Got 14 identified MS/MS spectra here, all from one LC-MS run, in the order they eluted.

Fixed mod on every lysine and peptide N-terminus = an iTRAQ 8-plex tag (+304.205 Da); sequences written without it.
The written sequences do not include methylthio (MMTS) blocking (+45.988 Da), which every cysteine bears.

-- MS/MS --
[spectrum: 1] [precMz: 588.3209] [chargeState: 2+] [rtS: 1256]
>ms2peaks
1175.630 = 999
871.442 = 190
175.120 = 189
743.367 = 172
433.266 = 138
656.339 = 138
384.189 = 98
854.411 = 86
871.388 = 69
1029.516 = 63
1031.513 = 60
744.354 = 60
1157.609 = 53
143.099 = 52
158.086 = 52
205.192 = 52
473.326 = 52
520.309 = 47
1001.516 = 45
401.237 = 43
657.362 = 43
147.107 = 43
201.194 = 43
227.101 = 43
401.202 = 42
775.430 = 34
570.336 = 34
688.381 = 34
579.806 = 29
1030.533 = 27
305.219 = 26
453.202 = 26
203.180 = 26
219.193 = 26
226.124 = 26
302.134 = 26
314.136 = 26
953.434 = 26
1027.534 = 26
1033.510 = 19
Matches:
- QSPASPER (confident)
Theoretical neutral mass: 1174.6249 Da; Cleavages seen: 5 of 7; Protein match: Keratin, type I cytoskeletal 13 (KRT13, P13646); Residues: 143-150
Marked peaks: 175.120 -> y1, 656.339 -> y6, 743.367 -> y7, 433.266 -> b1, 520.309 -> b2, 688.381 -> b4, 775.430 -> b5, 1001.516 -> b7, 384.189 -> y3-17, 579.806 -> precursor-17^2+, 1175.630 -> precursor, 314.136 -> int(SPE)

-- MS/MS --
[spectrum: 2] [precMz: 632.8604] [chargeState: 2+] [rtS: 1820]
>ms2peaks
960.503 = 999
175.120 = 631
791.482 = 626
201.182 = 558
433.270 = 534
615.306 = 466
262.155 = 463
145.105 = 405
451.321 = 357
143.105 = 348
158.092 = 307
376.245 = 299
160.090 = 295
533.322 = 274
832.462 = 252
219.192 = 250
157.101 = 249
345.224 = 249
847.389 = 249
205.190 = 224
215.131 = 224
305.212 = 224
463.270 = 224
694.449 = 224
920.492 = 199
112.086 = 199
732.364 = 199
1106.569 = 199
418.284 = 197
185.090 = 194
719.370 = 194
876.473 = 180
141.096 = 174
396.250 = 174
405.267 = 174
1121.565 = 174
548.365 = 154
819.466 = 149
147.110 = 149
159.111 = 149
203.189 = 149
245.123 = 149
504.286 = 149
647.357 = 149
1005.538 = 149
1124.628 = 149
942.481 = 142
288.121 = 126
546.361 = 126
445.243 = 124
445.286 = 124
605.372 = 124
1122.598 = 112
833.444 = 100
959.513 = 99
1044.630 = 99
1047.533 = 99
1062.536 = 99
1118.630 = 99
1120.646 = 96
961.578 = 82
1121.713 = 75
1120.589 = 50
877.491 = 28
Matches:
- QITSADAVR (fairly confident)
Theoretical neutral mass: 1263.7090 Da; Cleavages seen: 4 of 8; Protein match: Echinoderm microtubule-associated protein-like 2 (EML2, O95834); Residues: 540-548
Marked peaks: 175.120 -> y1, 345.224 -> y3, 719.370 -> y7, 832.462 -> y8, 433.270 -> b1, 546.361 -> b2, 920.492 -> b6, 158.092 -> y1-17, 112.086 -> imm(R-17), 305.212 -> cleaved tag

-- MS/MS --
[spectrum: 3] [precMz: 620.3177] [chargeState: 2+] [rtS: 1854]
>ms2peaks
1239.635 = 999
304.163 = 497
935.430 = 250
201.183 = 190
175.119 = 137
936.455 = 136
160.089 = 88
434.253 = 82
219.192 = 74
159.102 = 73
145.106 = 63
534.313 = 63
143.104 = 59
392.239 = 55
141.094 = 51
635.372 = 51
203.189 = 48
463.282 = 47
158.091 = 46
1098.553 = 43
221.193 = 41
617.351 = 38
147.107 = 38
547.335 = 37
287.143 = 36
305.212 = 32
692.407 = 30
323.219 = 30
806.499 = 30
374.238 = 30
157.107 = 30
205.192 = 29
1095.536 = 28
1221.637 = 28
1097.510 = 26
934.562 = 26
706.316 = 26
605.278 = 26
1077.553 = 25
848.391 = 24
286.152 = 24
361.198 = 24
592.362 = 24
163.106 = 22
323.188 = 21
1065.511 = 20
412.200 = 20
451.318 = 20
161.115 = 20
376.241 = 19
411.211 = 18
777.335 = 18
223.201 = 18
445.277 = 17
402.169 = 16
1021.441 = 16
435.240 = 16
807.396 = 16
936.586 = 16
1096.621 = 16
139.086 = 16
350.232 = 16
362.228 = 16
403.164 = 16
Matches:
- SAATWDER (confident)
Theoretical neutral mass: 1238.6198 Da; Cleavages seen: 6 of 7; Protein match: Spectrin beta chain, non-erythrocytic 1 (SPTBN1, Q01082); Residues: 2065-2072
Marked peaks: 175.119 -> y1, 304.163 -> y2, 605.278 -> y4, 706.316 -> y5, 848.391 -> y7, 392.239 -> b1, 463.282 -> b2, 534.313 -> b3, 635.372 -> b4, 936.455 -> b6, 1065.511 -> b7, 157.107 -> y1-18, 158.091 -> y1-17, 286.152 -> y2-18, 402.169 -> y3-17, 445.277 -> b2-18, 617.351 -> b4-18, 1239.635 -> precursor, 403.164 -> int(TWD), 305.212 -> cleaved tag

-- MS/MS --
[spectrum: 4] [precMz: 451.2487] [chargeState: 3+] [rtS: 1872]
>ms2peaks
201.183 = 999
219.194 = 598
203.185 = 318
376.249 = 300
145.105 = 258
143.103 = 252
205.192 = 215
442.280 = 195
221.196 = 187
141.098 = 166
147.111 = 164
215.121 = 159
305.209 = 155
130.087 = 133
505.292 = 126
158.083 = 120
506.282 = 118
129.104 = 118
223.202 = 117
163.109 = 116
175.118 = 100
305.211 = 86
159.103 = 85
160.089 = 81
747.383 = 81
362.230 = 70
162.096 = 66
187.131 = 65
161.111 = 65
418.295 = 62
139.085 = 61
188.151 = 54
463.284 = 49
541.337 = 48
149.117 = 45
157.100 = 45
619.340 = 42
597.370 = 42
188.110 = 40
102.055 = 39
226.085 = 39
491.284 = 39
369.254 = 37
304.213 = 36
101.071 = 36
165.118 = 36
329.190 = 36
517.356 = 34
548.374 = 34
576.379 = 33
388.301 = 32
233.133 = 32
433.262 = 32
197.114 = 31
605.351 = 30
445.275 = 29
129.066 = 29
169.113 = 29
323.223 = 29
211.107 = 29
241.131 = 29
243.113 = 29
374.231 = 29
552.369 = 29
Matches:
- AENQVLAM[+15.9949]R (fairly confident)
Theoretical neutral mass: 1350.7232 Da; Cleavages seen: 6 of 8; Protein match: B-cell receptor-associated protein 31 (BCAP31, P51572); Residues: 205-213
Marked peaks: 175.118 -> y1, 506.282 -> y4, 605.351 -> y5, 376.249 -> b1, 505.292 -> b2, 619.340 -> b3, 747.383 -> b4, 442.280 -> y4-64, 101.071 -> imm(Q), 102.055 -> imm(E), 305.211 -> cleaved tag

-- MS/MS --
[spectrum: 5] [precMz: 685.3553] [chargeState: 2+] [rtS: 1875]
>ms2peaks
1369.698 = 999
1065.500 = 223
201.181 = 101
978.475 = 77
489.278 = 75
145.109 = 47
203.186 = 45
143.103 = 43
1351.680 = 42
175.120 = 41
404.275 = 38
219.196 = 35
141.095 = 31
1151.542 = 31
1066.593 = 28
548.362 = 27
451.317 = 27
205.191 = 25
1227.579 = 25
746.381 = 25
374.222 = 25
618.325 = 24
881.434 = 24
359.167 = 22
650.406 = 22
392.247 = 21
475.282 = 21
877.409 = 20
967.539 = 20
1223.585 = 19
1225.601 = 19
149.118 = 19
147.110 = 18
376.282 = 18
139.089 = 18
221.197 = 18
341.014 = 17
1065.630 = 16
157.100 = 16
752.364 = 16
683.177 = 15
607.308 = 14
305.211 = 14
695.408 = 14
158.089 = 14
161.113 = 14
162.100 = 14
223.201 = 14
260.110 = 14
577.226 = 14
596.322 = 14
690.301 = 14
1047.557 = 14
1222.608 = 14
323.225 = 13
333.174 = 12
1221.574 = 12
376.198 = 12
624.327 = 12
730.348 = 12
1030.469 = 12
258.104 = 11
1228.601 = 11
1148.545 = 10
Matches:
- STMQELNSR (fairly confident)
Theoretical neutral mass: 1368.6974 Da; Cleavages seen: 7 of 8; Protein match: Keratin, type I cytoskeletal 9 (KRT9, P35527); Residues: 155-163
Marked peaks: 175.120 -> y1, 376.198 -> y3, 489.278 -> y4, 618.325 -> y5, 746.381 -> y6, 877.409 -> y7, 978.475 -> y8, 392.247 -> b1, 624.327 -> b3, 881.434 -> b5, 158.089 -> y1-17, 359.167 -> y3-17, 475.282 -> b2-18, 305.211 -> cleaved tag

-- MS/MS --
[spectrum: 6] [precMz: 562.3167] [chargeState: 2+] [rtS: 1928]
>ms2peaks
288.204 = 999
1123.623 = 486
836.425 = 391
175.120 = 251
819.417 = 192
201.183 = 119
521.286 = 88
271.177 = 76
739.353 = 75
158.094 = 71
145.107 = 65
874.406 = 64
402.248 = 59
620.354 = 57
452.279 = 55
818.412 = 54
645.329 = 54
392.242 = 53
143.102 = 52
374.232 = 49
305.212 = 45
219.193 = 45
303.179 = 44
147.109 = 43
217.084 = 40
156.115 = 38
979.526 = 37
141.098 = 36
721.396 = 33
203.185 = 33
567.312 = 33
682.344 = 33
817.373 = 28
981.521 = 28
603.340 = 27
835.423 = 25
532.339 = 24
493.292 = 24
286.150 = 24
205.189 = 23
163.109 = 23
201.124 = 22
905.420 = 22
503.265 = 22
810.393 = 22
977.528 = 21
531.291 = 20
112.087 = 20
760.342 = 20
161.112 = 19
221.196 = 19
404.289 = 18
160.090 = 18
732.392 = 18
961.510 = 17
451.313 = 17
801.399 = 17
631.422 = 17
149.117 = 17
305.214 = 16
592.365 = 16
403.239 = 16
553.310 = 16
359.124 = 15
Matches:
- SEVTDLR (confident)
Theoretical neutral mass: 1122.6188 Da; Cleavages seen: 6 of 6
Marked peaks: 175.120 -> y1, 288.204 -> y2, 603.340 -> y5, 732.392 -> y6, 392.242 -> b1, 521.286 -> b2, 620.354 -> b3, 721.396 -> b4, 836.425 -> b5, 158.094 -> y1-17, 271.177 -> y2-17, 818.412 -> b5-18, 493.292 -> a2, 592.365 -> a3, 553.310 -> precursor-18^2+, 1123.623 -> precursor, 201.124 -> int(VT), 112.087 -> imm(R-17), 305.212 -> cleaved tag

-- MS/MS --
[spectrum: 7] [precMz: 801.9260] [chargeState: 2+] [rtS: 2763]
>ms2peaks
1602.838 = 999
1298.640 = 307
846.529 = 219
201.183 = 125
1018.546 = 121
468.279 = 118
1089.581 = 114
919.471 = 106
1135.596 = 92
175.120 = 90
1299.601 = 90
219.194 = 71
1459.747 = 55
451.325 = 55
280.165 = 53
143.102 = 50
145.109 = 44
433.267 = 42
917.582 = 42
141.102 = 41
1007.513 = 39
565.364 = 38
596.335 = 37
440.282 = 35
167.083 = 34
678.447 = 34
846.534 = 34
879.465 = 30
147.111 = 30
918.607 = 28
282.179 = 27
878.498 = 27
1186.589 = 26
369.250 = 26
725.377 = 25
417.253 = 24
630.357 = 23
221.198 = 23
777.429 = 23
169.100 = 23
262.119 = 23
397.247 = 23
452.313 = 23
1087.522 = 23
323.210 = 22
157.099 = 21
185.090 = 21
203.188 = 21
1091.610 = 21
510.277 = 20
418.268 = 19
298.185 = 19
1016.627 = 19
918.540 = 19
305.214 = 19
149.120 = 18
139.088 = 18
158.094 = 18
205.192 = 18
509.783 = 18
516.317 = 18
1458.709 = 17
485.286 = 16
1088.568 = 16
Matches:
- YQETFNVIER (confident)
Theoretical neutral mass: 1601.8356 Da; Cleavages seen: 8 of 9; Protein match: Delta(3,5)-Delta(2,4)-dienoyl-CoA isomerase, mitochondrial (ECH1, Q13011); Residues: 149-158
Marked peaks: 175.120 -> y1, 417.253 -> y3, 516.317 -> y4, 630.357 -> y5, 777.429 -> y6, 1007.513 -> y8, 1135.596 -> y9, 468.279 -> b1, 596.335 -> b2, 725.377 -> b3, 1087.522 -> b6, 1186.589 -> b7, 158.094 -> y1-17, 440.282 -> a1, 1602.838 -> precursor, 305.214 -> cleaved tag

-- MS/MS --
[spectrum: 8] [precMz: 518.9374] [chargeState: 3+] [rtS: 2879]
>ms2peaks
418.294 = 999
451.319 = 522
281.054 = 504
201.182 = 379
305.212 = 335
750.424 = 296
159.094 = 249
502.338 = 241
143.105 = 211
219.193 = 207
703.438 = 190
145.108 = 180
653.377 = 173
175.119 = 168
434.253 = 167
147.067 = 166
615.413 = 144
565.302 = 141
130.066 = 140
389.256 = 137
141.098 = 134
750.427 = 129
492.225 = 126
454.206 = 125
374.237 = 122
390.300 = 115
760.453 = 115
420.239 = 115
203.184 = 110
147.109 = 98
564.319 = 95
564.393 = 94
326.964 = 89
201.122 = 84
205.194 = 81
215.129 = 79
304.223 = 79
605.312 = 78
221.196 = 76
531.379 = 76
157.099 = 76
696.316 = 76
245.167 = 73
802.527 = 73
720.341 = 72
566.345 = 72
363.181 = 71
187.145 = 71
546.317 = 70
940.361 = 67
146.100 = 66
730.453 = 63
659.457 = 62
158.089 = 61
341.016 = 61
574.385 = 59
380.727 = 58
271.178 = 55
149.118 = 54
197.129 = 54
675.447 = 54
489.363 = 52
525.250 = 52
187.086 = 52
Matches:
- CAGNEDIITLR (fairly confident)
Theoretical neutral mass: 1553.7849 Da; Cleavages seen: 8 of 10; Protein match: Proliferating cell nuclear antigen (PCNA, P12004); Residues: 81-91
Marked peaks: 175.119 -> y1, 389.256 -> y3, 502.338 -> y4, 615.413 -> y5, 730.453 -> y6, 454.206 -> b1, 525.250 -> b2, 696.316 -> b4, 271.178 -> y2-17

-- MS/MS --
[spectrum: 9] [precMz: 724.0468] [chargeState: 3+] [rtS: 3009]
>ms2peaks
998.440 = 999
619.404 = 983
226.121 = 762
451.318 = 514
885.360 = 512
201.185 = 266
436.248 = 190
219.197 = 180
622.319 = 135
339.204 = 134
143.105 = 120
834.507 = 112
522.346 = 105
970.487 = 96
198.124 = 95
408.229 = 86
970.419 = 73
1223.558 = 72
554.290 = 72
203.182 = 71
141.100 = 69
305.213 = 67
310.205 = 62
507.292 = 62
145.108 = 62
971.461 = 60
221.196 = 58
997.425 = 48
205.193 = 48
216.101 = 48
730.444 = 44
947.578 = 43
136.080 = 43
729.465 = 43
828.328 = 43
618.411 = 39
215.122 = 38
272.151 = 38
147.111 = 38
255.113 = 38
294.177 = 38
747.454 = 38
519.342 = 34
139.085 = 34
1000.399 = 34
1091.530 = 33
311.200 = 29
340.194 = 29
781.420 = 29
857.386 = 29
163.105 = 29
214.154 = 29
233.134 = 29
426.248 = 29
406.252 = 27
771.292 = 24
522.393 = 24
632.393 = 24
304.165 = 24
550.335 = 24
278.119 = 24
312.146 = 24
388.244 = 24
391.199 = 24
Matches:
- MADCGGLPQISQPAK (confident)
Theoretical neutral mass: 2169.1206 Da; Cleavages seen: 12 of 14; Protein match: Protein NDRG1 (NDRG1, Q92597); Residues: 286-300
Marked peaks: 451.318 -> y1, 522.346 -> y2, 619.404 -> y3, 310.205 -> y3^2+, 747.454 -> y4, 834.507 -> y5, 947.578 -> y6, 436.248 -> b1, 507.292 -> b2, 622.319 -> b3, 828.328 -> b5, 885.360 -> b6, 998.440 -> b7, 1223.558 -> b9, 730.444 -> y4-17, 339.204 -> int(LPQ), 554.290 -> int(PQISQ), 305.213 -> cleaved tag

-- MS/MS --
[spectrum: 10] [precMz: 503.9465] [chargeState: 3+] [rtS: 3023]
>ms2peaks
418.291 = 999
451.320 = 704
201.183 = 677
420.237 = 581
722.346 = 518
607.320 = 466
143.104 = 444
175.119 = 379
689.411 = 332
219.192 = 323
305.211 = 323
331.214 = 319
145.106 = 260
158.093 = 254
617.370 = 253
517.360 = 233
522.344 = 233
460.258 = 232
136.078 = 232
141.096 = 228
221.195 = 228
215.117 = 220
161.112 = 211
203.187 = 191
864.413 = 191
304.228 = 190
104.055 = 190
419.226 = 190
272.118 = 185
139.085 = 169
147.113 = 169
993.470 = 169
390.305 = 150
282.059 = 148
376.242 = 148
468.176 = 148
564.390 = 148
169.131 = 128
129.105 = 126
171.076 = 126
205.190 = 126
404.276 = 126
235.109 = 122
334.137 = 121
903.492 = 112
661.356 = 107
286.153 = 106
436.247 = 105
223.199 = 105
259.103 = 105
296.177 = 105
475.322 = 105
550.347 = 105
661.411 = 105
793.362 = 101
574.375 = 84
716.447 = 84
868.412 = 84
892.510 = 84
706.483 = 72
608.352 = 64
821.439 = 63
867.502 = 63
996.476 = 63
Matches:
- LVGDVDFEGVR (confident)
Theoretical neutral mass: 1508.8142 Da; Cleavages seen: 9 of 10; Protein match: Bifunctional methylenetetrahydrofolate dehydrogenase/cyclohydrolase, mitochondrial (MTHFD2, P13995); Residues: 289-299
Marked peaks: 175.119 -> y1, 331.214 -> y3, 460.258 -> y4, 607.320 -> y5, 722.346 -> y6, 993.470 -> y9, 418.291 -> b1, 517.360 -> b2, 574.375 -> b3, 689.411 -> b4, 903.492 -> b6, 158.093 -> y1-17, 390.305 -> a1, 334.137 -> int(FEG), 305.211 -> cleaved tag

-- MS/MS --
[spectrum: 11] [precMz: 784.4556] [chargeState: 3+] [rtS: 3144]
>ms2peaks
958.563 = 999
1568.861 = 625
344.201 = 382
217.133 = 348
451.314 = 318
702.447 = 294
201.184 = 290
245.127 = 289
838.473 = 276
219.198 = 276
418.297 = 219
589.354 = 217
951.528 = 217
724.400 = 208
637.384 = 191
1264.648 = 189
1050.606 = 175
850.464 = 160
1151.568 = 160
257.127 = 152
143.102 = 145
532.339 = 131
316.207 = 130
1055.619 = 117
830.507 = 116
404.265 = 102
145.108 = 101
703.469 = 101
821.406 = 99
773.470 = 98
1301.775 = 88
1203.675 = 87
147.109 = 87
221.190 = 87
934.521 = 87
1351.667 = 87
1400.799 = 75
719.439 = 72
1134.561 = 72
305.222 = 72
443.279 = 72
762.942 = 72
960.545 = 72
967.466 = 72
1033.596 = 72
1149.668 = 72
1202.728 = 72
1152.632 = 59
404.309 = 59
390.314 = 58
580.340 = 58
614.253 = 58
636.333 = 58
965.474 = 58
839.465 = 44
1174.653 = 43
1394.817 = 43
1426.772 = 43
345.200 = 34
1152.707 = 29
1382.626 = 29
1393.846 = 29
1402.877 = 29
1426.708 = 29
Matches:
- VQGIAGQPFVVLNSGEK (confident)
Theoretical neutral mass: 2350.3470 Da; Cleavages seen: 14 of 16; Protein match: Cingulin (CGN, Q9P2M7); Residues: 57-73
Marked peaks: 451.314 -> y1, 637.384 -> y3, 724.400 -> y4, 838.473 -> y5, 951.528 -> y6, 1050.606 -> y7, 1149.668 -> y8, 532.339 -> b2, 589.354 -> b3, 702.447 -> b4, 773.470 -> b5, 830.507 -> b6, 958.563 -> b7, 1055.619 -> b8, 1301.775 -> b10, 1400.799 -> b11, 934.521 -> y6-17, 1033.596 -> y7-17, 217.133 -> int(PF-28), 245.127 -> int(PF)

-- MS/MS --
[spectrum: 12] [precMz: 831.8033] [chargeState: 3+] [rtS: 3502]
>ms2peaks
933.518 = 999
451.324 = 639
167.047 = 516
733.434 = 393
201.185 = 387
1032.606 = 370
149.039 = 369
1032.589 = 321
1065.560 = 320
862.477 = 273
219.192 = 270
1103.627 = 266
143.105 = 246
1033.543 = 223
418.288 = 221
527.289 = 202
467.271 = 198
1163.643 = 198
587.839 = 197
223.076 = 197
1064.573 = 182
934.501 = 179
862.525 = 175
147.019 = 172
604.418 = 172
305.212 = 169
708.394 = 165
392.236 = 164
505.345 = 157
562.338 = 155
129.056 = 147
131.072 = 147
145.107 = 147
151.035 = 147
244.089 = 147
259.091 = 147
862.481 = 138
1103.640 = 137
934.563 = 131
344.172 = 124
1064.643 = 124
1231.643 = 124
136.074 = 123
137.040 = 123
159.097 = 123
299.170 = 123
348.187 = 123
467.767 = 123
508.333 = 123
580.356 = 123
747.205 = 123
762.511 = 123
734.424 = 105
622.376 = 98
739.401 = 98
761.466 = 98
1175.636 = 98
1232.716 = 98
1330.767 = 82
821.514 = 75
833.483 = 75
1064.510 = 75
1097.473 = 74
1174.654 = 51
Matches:
- LSVEEAVAAGVVGGEIQEK (confident)
Theoretical neutral mass: 2492.3947 Da; Cleavages seen: 11 of 18; Protein match: Epiplakin (EPPK1, P58107)
Marked peaks: 451.324 -> y1, 580.356 -> y2, 821.514 -> y4, 1064.573 -> y7, 1163.643 -> y8, 733.434 -> b4, 862.481 -> b5, 933.518 -> b6, 1032.589 -> b7, 1103.627 -> b8, 1174.654 -> b9, 1330.767 -> b11, 467.271 -> y5-17^2+, 299.170 -> int(VAAG), 305.212 -> cleaved tag

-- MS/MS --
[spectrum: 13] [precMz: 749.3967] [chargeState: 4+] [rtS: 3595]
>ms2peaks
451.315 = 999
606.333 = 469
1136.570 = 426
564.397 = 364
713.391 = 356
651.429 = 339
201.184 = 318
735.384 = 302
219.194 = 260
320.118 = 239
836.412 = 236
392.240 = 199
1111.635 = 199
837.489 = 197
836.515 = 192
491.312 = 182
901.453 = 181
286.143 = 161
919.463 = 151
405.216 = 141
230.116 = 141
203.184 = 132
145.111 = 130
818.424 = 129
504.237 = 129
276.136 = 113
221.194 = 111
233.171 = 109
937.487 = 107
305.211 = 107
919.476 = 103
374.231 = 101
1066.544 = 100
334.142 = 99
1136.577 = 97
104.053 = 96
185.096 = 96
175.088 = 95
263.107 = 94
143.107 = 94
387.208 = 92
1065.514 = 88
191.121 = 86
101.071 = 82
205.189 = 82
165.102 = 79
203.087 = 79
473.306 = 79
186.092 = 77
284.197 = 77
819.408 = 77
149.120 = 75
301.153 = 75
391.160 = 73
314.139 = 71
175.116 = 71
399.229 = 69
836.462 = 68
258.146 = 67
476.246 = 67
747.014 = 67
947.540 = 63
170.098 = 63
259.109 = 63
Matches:
- SVDETTQAMAFDGIIFQGQSLK (confident)
Theoretical neutral mass: 2993.5629 Da; Cleavages seen: 13 of 21; Protein match: Splicing factor U2AF 65 kDa subunit (U2AF2, P26368); Residues: 204-225
Marked peaks: 451.315 -> y1, 564.397 -> y2, 651.429 -> y3, 836.515 -> y5, 1111.635 -> y7, 392.240 -> b1, 491.312 -> b2, 606.333 -> b3, 735.384 -> b4, 836.412 -> b5, 937.487 -> b6, 1065.514 -> b7, 1136.577 -> b8, 947.540 -> y6-17, 473.306 -> b2-18, 818.424 -> b5-18, 919.463 -> b6-18, 284.197 -> int(GII), 391.160 -> int(AFDG), 101.071 -> imm(Q), 104.053 -> imm(M), 305.211 -> cleaved tag

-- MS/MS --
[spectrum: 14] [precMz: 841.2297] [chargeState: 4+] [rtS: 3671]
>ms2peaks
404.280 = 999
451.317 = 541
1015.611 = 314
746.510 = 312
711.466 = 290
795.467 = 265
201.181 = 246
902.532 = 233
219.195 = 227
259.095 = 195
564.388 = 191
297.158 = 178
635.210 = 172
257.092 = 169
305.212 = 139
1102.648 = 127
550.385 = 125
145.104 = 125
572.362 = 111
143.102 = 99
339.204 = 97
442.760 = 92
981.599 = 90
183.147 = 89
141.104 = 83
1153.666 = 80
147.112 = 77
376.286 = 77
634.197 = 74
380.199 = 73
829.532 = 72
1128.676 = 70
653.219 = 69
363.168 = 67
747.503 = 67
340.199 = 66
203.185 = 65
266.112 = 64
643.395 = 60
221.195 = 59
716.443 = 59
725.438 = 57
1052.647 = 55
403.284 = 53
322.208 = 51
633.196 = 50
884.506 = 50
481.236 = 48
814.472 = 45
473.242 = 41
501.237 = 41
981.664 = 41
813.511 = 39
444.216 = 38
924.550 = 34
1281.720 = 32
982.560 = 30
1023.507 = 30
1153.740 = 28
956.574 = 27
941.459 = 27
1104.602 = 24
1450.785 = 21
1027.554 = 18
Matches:
- VPAATSAIITNDGIGINPAQTAGNVFLK (fairly confident)
Theoretical neutral mass: 3360.8867 Da; Cleavages seen: 11 of 27; Protein match: Ubiquitin-fold modifier 1 (UFM1, P61960); Residues: 42-69
Marked peaks: 451.317 -> y1, 711.466 -> y3, 981.599 -> y6, 1052.647 -> y7, 1153.666 -> y8, 404.280 -> b1, 572.362 -> b3, 643.395 -> b4, 902.532 -> b7, 1015.611 -> b8, 1128.676 -> b9, 884.506 -> b7-18, 376.286 -> a1, 305.212 -> cleaved tag

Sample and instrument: The sample was obtained from Homo sapiens. The study examines how the proteome of the human lung adenocarcinoma cell line Calu-3 changes on SARS-CoV-2 infection. Infection was done with and without calpeptin, a cysteine protease inhibitor that acts on the viral protease Mpro and on host cathepsin L and calpain. Each sample was fractionated, apparently by cation exchange, and the fractions were analysed by LC-MS/MS. Cell lysate proteins digested and fractionated (apparently cation exchange, CEX fractions); 85 min LC gradient on a TripleTOF 5600. Recorded for this sample: strain: Calu-3; material: cells. Digest: trypsin. Which instrument? TripleTOF 5600.